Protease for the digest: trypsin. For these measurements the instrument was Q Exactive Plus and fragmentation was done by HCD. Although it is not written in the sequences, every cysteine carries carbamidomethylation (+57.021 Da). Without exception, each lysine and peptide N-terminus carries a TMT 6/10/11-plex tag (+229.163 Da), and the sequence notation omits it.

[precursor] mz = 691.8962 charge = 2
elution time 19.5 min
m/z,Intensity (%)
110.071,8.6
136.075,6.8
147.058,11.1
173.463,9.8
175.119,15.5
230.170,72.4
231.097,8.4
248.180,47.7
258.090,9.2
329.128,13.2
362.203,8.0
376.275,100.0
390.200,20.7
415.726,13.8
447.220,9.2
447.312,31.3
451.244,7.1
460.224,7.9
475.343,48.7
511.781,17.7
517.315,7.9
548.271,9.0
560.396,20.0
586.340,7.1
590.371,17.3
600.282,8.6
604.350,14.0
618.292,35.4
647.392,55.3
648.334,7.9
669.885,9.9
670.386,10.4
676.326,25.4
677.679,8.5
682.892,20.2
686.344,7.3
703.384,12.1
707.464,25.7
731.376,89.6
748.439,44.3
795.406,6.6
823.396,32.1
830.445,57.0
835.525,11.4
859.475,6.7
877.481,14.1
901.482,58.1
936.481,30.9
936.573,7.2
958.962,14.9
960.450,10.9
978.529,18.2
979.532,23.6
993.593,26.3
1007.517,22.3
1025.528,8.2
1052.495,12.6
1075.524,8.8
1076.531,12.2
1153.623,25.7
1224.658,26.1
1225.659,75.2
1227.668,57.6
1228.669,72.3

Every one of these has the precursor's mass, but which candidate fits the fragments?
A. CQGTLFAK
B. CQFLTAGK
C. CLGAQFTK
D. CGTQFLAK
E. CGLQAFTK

Candidate D, CGTQFLAK.

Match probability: 99%
Annotation: 376.275 = y1+ | 230.170 = intact tag | 823.396 = b5+ | 447.312 = y2+ | 936.481 = b6+ | 993.593 = y7+ | 707.464 = y4+ | 676.326 = b4+ | 1007.517 = b7+ | 390.200 = b1+ | 682.892 = parent-H2O++ | 560.396 = y3+ | 835.525 = y5+ | 447.220 = b2+ | 548.271 = b3+ | 362.203 = a1+ | 648.334 = a4+ | 936.573 = y6+ | 795.406 = a5+